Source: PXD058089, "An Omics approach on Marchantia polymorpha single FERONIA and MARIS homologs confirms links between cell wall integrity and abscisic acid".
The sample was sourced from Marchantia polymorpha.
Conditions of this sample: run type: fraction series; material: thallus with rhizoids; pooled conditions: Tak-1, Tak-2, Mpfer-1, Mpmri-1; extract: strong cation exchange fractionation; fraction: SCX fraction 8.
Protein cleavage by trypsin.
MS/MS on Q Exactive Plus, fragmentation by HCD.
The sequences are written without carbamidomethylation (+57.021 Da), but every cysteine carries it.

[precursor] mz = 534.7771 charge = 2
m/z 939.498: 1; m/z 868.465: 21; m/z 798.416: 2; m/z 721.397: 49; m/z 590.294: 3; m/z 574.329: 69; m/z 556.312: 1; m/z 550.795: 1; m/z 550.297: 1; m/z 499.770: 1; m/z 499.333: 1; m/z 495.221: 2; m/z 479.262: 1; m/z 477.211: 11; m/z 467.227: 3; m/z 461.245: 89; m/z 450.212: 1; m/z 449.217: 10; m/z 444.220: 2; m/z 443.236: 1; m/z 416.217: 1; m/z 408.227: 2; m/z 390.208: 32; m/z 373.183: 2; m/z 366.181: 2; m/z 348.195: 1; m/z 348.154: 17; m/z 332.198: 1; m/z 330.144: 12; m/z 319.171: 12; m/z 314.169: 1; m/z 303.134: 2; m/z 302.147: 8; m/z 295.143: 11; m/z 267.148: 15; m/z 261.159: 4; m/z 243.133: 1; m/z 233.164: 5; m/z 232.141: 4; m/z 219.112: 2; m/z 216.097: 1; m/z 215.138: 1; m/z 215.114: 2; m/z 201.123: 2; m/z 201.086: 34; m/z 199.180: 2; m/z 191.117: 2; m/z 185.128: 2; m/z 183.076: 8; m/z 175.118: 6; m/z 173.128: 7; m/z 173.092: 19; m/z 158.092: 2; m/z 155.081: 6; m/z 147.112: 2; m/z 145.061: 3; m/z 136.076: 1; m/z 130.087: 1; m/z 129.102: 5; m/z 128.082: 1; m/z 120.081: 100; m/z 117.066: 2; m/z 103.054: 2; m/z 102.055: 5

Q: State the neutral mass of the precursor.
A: 1067.540 Da, from (m/z − 1.00728) × 2.

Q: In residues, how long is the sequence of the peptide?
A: Number of residues: 10.

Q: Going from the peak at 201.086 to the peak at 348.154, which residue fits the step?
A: Gap: 147.068 | Match: phenylalanine (F) | Residue mass: 147.068

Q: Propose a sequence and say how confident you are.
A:
* EAFFLAASGR, probability 0.99

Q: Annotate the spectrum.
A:
m/z 102.055: a1
m/z 117.066: internal SG-CO
m/z 120.081: immonium F
m/z 145.061: internal SG
m/z 158.092: y1-NH3
m/z 173.092: a2
m/z 175.118: y1
m/z 183.076: b2-H2O
m/z 185.128: internal LA
m/z 191.117: internal AF-CO
m/z 201.086: b2
m/z 215.114: y2-NH3
m/z 216.097: internal ASG
m/z 219.112: internal AF
m/z 232.141: y2
m/z 233.164: internal FL-CO
m/z 261.159: internal FL
m/z 267.148: internal FF-CO
m/z 295.143: internal FF
m/z 302.147: y3-NH3
m/z 319.171: y3
m/z 330.144: b3-H2O
m/z 332.198: internal FLA
m/z 348.154: b3
m/z 366.181: internal AFF
m/z 373.183: y4-NH3
m/z 390.208: y4
m/z 408.227: internal FFL
m/z 443.236: y5-H2O
m/z 444.220: y5-NH3
m/z 461.245: y5
m/z 467.227: a4
m/z 477.211: b4-H2O
m/z 479.262: internal AFFL
m/z 495.221: b4
m/z 574.329: y6
m/z 590.294: b5-H2O
m/z 721.397: y7
m/z 868.465: y8
m/z 939.498: y9

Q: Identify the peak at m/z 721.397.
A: m/z 721.397 corresponds to y7, i.e. the last 7 residues (FLAASGR), charge 1+.